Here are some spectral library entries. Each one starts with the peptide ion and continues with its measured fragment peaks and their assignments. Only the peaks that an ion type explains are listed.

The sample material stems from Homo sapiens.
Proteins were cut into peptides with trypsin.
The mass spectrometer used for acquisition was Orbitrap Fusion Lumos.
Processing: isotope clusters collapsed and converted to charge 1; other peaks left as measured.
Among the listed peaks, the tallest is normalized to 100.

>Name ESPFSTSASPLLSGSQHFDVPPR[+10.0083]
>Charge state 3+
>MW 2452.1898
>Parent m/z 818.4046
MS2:
(120.081 23.0) "imm. F", (296.124 17.6) "b3-H2O", (379.234 21.8) "y3", (443.193 19.8) "b4-H2O", (478.301 11.4) "y4", (618.805 11.2) "y11(2+)", (780.416 93.3) "y14(2+)", (859.446 14.1) "y16(2+)",
(1070.540 12.9) "y20(2+)", (1149.572 27.5) "y10", (1236.601 40.9) "y11", (1646.854 54.6) "y15", (1804.920 76.9) "y17", (1905.972 55.1) "y18", (1993.000 100.0) "y19"
END
Match probability: 99%